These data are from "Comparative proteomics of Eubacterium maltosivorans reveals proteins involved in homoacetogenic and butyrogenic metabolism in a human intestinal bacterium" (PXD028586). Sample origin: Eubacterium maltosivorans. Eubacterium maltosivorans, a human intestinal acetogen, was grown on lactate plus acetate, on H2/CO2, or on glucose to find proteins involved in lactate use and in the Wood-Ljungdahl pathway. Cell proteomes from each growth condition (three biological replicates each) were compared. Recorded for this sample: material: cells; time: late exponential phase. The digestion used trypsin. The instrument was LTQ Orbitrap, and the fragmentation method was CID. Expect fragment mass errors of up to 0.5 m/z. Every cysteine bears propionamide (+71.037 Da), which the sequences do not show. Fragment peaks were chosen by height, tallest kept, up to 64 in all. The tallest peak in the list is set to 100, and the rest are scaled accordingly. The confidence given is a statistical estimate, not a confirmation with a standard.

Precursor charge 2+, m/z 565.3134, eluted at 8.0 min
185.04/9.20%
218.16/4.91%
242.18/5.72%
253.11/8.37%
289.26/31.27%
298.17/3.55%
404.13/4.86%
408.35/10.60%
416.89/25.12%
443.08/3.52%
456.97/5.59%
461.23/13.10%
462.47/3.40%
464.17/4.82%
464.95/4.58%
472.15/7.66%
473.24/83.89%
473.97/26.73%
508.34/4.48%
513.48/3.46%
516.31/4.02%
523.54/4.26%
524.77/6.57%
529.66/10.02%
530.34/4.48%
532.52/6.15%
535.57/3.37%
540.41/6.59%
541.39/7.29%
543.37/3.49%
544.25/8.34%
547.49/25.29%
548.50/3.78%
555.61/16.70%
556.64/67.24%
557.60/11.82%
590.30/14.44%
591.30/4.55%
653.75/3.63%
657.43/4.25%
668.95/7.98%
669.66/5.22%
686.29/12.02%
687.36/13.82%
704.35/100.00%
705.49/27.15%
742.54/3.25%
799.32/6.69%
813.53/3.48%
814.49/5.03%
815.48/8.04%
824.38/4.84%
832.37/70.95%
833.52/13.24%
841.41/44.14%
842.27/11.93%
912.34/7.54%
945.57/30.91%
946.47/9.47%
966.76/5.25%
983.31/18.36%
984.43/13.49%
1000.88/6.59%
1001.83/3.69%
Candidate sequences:
#1 ALIKNEGDAAK (confidence 0.99)
PTMs: none
Molecular formula: C48H84N14O17
Error: -1.5 ppm
Matched intensity: 70%
Cleavages seen: 8 of 10
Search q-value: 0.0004
Species: Eubacterium maltosivorans
Observed mass: 1128.612 Da
Assignments: 704.35 [y7]; 473.24 [y9 2+]; 832.37 [y8]; 556.64 [parent-H2O 2+]; 841.41 [b8]; 289.26 [y3]; 945.57 [y9]; 705.49 [y7 13C]; 416.89 [y8 2+]; 590.30 [y6]; 687.36 [y7-NH3]; 833.52 [y8 13C]; 461.23 [y5]; 686.29 [y7-H2O]; 842.27 [b8 13C]; 408.35 [b4-H2O]; 946.47 [y9 13C]; 185.04 [b2]; 815.48 [y8-NH3]; 912.34 [b9]; 540.41 [b5]; 814.49 [y8-H2O]; 218.16 [y2]; 404.13 [y4]; 824.38 [b8-NH3]; 591.30 [y6 13C]; 298.17 [b3]